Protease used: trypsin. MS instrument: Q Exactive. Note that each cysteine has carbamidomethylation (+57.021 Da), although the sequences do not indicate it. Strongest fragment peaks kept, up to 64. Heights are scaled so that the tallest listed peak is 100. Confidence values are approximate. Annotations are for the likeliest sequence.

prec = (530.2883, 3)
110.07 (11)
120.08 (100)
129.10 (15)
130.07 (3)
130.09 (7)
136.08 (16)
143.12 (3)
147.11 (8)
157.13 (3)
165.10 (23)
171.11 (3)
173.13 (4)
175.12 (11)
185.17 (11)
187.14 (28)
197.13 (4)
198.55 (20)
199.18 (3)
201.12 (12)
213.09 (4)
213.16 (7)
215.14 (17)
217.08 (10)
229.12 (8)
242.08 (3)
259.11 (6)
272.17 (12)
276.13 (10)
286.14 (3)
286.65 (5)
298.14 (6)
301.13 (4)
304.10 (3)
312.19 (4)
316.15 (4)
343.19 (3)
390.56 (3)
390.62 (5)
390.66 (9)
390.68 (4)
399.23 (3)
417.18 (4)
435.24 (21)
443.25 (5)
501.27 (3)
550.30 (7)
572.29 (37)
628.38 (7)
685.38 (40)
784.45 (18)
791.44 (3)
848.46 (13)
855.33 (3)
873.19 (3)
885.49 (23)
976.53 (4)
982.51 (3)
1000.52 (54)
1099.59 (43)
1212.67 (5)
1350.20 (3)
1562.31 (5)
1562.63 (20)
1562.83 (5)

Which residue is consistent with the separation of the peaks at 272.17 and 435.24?
Subtraction gives 163.07, which matches the residue mass of tyrosine (Y) (163.06).

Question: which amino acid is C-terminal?
R, arginine.

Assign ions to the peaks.
m/z 175.12: y1+
m/z 272.17: y2+
m/z 435.24: y3+
m/z 572.29: y4+
m/z 286.65: y4++
m/z 685.38: y5+
m/z 343.19: y5++
m/z 784.45: y6+
m/z 885.49: y7+
m/z 443.25: y7++
m/z 1000.52: y8+
m/z 1099.59: y9+
m/z 550.30: y9++
m/z 1212.67: y10+
m/z 276.13: b2+
m/z 982.51: y8-H2O+
m/z 259.11: b2-NH3+
m/z 173.13: int. TV-CO
m/z 185.17: int. LV-CO
m/z 187.14: int. TL-CO
m/z 197.13: int. TL-H2O
m/z 201.12: int. TV
m/z 213.16: int. LV
m/z 215.14: int. TL
m/z 217.08: int. DT
m/z 298.14: int. VDT-H2O
m/z 301.13: int. HY
m/z 316.15: int. VDT
m/z 110.07: imm H
m/z 120.08: imm F
m/z 136.08: imm Y

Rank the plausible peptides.
- FQTLVDTVLHYPR [secure]

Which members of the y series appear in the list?
y1, y2, y3, y4, y5, y6, y7, y8, y9 and y10.

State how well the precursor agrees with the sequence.
We calculate m/z 530.2876, so the error is +1.3 ppm.

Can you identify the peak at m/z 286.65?
m/z 286.65 is assigned as y4++, that is, the last 4 residues (HYPR), charge 2+.